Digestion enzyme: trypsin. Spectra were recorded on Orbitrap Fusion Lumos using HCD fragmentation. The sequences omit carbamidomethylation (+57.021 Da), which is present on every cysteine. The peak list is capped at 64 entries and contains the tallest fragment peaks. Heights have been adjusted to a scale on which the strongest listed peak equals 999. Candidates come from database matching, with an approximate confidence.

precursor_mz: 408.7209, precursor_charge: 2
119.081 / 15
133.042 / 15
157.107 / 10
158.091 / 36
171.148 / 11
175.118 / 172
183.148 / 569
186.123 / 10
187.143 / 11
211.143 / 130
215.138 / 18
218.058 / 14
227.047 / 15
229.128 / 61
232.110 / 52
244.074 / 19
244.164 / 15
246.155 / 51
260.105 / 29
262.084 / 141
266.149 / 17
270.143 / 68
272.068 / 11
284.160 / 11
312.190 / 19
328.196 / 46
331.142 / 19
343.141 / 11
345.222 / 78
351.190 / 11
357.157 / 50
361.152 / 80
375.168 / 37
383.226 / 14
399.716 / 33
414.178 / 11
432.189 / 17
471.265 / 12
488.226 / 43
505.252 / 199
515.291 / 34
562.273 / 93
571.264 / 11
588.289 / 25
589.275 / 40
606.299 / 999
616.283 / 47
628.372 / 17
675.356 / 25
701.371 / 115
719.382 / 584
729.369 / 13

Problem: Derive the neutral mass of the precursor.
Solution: By the relation M = (m/z − 1.00728) × 2, M is 815.427 Da.

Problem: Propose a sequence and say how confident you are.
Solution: PLTCVAR [near certain]

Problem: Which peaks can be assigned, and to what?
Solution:
175.118 → y1+
246.155 → y2+
345.222 → y3+
505.252 → y4+
606.299 → y5+
719.382 → y6+
211.143 → b2+
312.190 → b3+
157.107 → y1-H2O+
158.091 → y1-NH3+
229.128 → y2-NH3+
328.196 → y3-NH3+
488.226 → y4-NH3+
588.289 → y5-H2O+
589.275 → y5-NH3+
701.371 → y6-H2O+
351.190 → y6-H2O++
183.148 → a2+
399.716 → precursor-H2O++
187.143 → int(LT-CO)
215.138 → int(LT)
232.110 → int(CV-CO)
244.074 → int(TC-H2O)
260.105 → int(CV)
262.084 → int(TC)
331.142 → int(CVA)
343.141 → int(TCV-H2O)
357.157 → int(LTC-H2O)
361.152 → int(TCV)
375.168 → int(LTC)
432.189 → int(TCVA)
133.042 → immonium C(cam)

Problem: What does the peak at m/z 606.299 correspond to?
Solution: mz=606.299; ion=y5+; description=the last 5 residues (TCVAR), charge 1+

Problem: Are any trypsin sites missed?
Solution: No missed cleavages.